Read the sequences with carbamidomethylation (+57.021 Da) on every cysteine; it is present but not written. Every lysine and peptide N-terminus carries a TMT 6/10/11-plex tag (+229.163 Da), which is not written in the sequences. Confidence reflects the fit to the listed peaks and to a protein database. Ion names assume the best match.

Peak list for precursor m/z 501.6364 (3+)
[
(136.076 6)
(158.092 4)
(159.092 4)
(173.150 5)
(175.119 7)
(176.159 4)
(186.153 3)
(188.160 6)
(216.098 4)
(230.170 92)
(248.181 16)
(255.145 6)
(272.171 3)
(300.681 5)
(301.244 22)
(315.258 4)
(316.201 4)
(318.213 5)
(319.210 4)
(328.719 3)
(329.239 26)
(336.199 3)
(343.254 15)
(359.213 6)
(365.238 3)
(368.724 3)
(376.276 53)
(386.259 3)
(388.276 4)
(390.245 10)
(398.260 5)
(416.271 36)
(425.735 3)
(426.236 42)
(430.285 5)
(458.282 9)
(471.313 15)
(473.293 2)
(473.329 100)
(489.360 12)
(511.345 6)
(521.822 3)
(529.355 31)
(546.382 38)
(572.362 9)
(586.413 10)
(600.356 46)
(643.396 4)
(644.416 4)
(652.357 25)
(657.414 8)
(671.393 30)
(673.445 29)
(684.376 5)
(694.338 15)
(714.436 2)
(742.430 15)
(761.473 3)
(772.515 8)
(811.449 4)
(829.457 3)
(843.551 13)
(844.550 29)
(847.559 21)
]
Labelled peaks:
mz,ion
230.170,cleaved tag
315.258,a1+
343.254,b1+
376.276,y1+
471.313,b2+
489.360,y2+
529.355,y3-NH3+
546.382,y3+
572.362,a3+
600.356,b3+
643.396,a4+
657.414,y4-NH3+
671.393,b4+
714.436,a5+
742.430,b5+
761.473,y5+
811.449,b6-H2O+
829.457,b6+
Best match: IQEAASQGLK [0.99]
PTMs: only the fixed ones
Chemical formula: C60[13C]8H117N15[15N]2O20
Mass error: +0.3 ppm
Backbone bonds with an ion: 9 of 9
Protein match: Raftlin (RFTN1, Q14699)
Residues: 148-157
Taxon: Homo sapiens

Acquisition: This one is from Homo sapiens. Experimental condition: material: lung tissue; clinical group: never-smoker lung adenocarcinoma without EGFR or ALK alteration; extract: tryptic peptides, high-pH reversed-phase fraction, global proteome; fraction: 22. Digestion was done with trypsin. The instrument was Q Exactive, and the fragmentation method was HCD.